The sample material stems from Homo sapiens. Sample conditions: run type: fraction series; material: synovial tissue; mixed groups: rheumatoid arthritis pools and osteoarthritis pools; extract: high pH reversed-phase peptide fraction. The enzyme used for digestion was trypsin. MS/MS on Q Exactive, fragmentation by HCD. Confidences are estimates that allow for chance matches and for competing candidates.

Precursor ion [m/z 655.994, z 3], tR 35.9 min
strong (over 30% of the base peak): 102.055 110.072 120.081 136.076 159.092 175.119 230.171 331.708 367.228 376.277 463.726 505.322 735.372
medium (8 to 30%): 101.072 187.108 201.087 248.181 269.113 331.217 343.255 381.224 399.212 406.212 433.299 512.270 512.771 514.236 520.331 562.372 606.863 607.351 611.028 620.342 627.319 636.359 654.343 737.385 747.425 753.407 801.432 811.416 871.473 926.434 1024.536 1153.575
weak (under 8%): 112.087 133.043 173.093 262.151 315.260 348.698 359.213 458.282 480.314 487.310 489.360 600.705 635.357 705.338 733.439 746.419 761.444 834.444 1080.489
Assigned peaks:
imm(H) 110.072
whole tag 230.171
y_1 175.119
imm(W) 159.092
b_6^2 463.726
y_3 399.212
y_5 627.319
b_1 343.255
b_5 811.416
y_4 514.236
b_8 1153.575
b_5^2 406.212
a_1 315.260
y_2 262.151
b_4^2 348.698
imm(R-NH3) 112.087
b_2 480.314
Ranked matches:
1. [TMT6plex]-LHTDDDLNWLDHSR, high
Mods: a TMT 6/10/11-plex tag on the N-terminus | Chemical formula: C82[13C]4H129N24[15N]O28 | Explained intensity: 32% | Residues whose order the peaks leave open: T3-D4, L7-N8